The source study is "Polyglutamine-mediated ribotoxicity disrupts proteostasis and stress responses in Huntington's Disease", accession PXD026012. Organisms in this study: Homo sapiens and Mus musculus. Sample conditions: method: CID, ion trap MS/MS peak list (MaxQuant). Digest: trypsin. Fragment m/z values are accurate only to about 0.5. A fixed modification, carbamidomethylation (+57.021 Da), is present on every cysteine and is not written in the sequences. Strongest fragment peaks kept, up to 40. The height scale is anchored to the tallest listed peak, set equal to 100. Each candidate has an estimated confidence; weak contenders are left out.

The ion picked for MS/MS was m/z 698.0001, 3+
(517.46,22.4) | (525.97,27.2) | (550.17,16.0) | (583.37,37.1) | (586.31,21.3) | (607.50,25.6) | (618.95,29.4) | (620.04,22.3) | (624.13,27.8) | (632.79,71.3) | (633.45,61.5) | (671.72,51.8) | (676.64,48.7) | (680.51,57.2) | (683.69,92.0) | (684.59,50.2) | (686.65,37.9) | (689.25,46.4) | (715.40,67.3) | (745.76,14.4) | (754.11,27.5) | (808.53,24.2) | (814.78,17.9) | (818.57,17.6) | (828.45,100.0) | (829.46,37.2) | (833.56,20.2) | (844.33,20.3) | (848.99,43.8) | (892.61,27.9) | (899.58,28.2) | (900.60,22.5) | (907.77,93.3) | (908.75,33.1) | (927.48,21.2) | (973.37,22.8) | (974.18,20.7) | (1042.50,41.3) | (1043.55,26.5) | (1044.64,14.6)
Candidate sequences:
- DYGKESQAK[+43.0058]DVIEEYFK, 80%
- [+43.0058]-DYGKESQAKDVIEEYFK, 5%
Measured neutral mass: 2090.978 Da
Ion assignments, taking the likeliest candidate: y6 = 828.45 | y15^2 = 907.77 | b11^2 = 632.79 | y5 = 715.40 | b6 or b12-H2O^2 = 680.51 | b12^2 = 689.25 | y8 = 1042.50 | y6 isotope = 829.46 | b10^2 = 583.37 | b13^2 = 754.11 | b9^2 = 525.97 | y8 isotope = 1043.55 | y9^2 = 607.50 | b7 = 808.53 | b16^2 = 973.37 | y4 = 586.31 | y7 = 927.48 | b14^2 = 818.57